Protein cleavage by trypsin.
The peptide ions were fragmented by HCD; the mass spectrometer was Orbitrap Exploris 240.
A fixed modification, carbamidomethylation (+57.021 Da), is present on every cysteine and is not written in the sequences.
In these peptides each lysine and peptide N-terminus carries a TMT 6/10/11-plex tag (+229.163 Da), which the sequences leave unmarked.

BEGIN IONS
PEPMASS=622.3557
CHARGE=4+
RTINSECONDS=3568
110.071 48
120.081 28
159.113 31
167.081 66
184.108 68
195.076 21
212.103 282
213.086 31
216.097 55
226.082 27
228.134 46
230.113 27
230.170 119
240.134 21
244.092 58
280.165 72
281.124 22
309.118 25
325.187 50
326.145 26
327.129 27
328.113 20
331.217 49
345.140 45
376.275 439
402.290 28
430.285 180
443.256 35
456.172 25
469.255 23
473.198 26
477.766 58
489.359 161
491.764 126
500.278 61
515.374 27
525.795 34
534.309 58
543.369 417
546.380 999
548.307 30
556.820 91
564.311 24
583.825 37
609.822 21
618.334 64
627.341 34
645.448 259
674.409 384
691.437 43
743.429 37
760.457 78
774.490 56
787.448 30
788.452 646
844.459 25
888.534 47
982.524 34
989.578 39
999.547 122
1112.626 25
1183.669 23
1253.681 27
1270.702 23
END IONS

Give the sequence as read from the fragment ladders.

The precursor sits at m/z 622.3557 with charge 4+, so the neutral mass is 2485.394 Da.

y ions: C-terminus first, starting mass water plus a proton (19.018):
y1 376.275: +357.257 = K(+229.16)
y2 489.359: +113.084 = L/I
y3 546.380: +57.021 = G
y4 645.448: +99.068 = V
y5 774.490: +129.042 = E
y6 888.534: +114.044 = N
y7 989.578: +101.044 = T
Interval from the last y ion to the full peptide (MH+): 1496.82 = residues not identified by this step

b series | from N-terminus | start H+ (1.007):
b1 331.217: +330.210 = T with the terminal +229.16
b2 430.285: +99.068 = V
b3 543.369: +113.084 = L/I
b4 674.409: +131.040 = M
b5 788.452: +114.043 = N
b7 999.547: +211.095 = a gap consistent with N + P
b8 1112.626: +113.079 = L/I
b9 1183.669: +71.043 = A
b10 1270.702: +87.033 = S

Across the two ladders, b 1270.702 to the complement of y 989.578: 227.13 = a gap consistent with A + R, or L/I + N, or Q + V

These steps get as far as TVLMN<211.095>LAS<227.13>TNEVGLK, leaving the gaps open. Any L could be I.

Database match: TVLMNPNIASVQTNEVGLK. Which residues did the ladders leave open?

PN accounts for the 211.095 gap (calc. 211.096).
VQ accounts for the 227.13 gap (calc. 227.127).
The whole peptide comes to 2485.398 Da, against 2485.394 measured.

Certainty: very high, 99%
Interpreted peaks:
184.108	internal NP-CO
212.103	internal NP
216.097	internal TN
226.082	internal NE-H2O
228.134	internal NI
230.113	internal QT
230.170	cleaved tag
244.092	internal NE
325.187	internal PNI
326.145	internal NPN
327.129	internal TNE-H2O
331.217	b1
345.140	internal TNE
376.275	y1
402.290	a2
430.285	b2
473.198	internal QTNE
489.359	y2
515.374	a3
543.369	b3
546.380	y3
645.448	y4
674.409	b4
760.457	a5
774.490	y5
788.452	b5
888.534	y6
982.524	b7-NH3
989.578	y7
999.547	b7
1112.626	b8
1183.669	b9
1253.681	b10-NH3
1270.702	b10